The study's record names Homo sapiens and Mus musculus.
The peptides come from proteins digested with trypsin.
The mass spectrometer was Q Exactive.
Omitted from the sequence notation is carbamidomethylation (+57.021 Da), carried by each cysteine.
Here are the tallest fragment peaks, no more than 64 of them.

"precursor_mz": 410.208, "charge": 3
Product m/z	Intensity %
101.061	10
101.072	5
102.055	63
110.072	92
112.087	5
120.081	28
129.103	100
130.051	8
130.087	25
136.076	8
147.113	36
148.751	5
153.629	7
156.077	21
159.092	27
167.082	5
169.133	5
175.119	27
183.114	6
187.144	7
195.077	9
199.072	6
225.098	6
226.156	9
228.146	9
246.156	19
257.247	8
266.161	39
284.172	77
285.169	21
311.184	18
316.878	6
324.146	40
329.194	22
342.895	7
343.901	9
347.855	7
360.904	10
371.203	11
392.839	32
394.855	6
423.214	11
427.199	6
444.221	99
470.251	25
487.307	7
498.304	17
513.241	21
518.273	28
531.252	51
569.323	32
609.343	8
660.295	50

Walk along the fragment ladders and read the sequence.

Precursor record: m/z 410.208 | charge 3+ | neutral mass 1227.602 Da.

y series, C-terminal residue first, counted from water plus a proton (19.018):
y1 147.113: +128.095 = K
y2 284.172: +137.059 = H
y3 470.251: +186.079 = W
y4 569.323: +99.072 = V
The whole peptide (MH+) lies 659.29 above the last y ion, matching an unresolved gap

b ladder as read from the N-terminus, with a proton (1.007) as the base:
b2 228.146: +227.139 = maybe A + R, or L/I + N, or Q + V; order not shown
b3 329.194: +101.048 = T
b4 444.221: +115.027 = D
b5 531.252: +87.031 = S
b6 660.295: +129.043 = E

Sequence with mass gaps: [227.139 Da]TDSEVWHK.

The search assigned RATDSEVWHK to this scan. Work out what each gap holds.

227.139 Da is RA, whose residues add up to 227.138.
The peptide's calculated mass is 1227.600 Da.

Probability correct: 0.99
Peak identities:
102.055	E immonium
110.072	H immonium
112.087	R-NH3 immonium
129.103	y1-H2O
130.087	y1-NH3
147.113	y1
159.092	W immonium
228.146	b2
266.161	y2-H2O
284.172	y2
311.184	b3-H2O
324.146	int(WH)
329.194	b3
423.214	int(VWH)
427.199	b4-NH3
444.221	b4
470.251	y3
513.241	b5-H2O
531.252	b5
569.323	y4
660.295	b6